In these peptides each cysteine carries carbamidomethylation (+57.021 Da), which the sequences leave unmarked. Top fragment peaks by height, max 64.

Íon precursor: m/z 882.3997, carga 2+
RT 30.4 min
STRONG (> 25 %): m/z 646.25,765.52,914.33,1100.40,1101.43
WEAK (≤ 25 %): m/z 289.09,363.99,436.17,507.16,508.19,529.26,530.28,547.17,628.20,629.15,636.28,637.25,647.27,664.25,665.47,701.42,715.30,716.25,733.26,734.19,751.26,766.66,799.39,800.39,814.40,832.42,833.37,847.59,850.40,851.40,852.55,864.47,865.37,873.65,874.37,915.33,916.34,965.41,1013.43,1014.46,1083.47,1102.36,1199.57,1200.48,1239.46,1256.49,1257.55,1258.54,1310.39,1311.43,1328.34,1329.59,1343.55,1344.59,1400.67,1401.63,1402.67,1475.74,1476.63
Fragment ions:
1100.40: y9
1101.43: y9 13C
914.33: y7
646.25: b7-18
765.52: y14(2+)
873.65: prec-18(2+)
1257.55: b12
915.33: y7 13C
1013.43: y8
507.16: y4 or y8(2+)
664.25: b7
799.39: y6
636.28: y5
1256.49: y11
1014.46: y8 13C
832.42: b9-18
436.17: y3
965.41: b10
733.26: b8-18
1400.67: y13
850.40: b9
1199.57: y10
1401.63: y13 13C
637.25: y5 13C
1258.54: b12 13C
1200.48: y10 13C
1343.55: y12
751.26: b8
734.19: b8-18 13C
508.19: b5
547.17: b6-18
1344.59: y12 13C
363.99: b3
1083.47: y9-17
289.09: y2
1475.74: b14
Peptide: SFEGSGVSVDYEAFNR (prob. 99%)
Modified residues: none | Error: +2.8 ppm | Explained intensity: 77% | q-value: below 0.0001 | Residues whose order the peaks leave open: S1-F2, N15-R16

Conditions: The sample under study is from Eubacterium limosum. Sample conditions: strain: ATCC 8486; genome: CP019962.1; material: cells; treatment: gamma-butyrobetaine as growth substrate; dose: 50 mM; medium: defined anaerobic low salt medium. Digestion enzyme: trypsin. Mass spectrometer: Orbitrap Fusion. Fragment tolerance: 0.5 m/z.